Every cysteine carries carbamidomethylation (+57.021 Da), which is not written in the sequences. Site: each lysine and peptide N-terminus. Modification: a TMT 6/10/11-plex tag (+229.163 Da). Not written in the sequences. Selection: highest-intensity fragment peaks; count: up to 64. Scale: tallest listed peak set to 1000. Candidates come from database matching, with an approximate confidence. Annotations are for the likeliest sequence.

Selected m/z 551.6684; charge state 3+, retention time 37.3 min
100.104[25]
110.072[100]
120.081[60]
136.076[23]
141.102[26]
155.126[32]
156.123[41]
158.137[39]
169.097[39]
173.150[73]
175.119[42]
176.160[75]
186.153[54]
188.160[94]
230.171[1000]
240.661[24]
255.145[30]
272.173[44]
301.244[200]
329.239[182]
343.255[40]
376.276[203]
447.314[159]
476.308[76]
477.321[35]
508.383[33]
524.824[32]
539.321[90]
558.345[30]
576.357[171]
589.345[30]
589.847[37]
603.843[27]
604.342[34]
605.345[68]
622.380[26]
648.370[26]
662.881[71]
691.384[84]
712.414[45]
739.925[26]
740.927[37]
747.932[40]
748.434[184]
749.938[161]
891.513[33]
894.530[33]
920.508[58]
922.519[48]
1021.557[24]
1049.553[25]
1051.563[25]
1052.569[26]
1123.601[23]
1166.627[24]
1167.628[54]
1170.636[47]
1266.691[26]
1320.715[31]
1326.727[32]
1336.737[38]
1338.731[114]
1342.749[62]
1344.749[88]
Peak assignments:
ion	m/z
y1 +K	376.276
y2 +A	447.314
y3 +E	576.357
y4 +D	691.384
y5^2 +K	524.824
y6^2 +E	589.345
y7^2 +F	662.881
b1 +V	329.239
b2 +F	476.308
b3 +E	605.345
b5^2 +KD	539.321
b6^2 +E	603.843
y3-H2O	558.345
a1	301.244
F immonium	120.081
cleaved tag	230.171
y6^2 13C	589.847
b6^2 13C	604.342
Proposed sequence: VFEKDEAK, 0.99
Formula: C67[13C]12H128N13[15N]3O21 | Calculated mass: 1651.9754 Da | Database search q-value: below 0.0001 | From protein: Titin (Ttn, A2ASS6) | Protein's organism: Mus musculus

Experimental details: organism=Mus musculus. Recorded for this sample: material: skeletal muscle. Protease: trypsin. Mass spectrometer used: Q Exactive HF.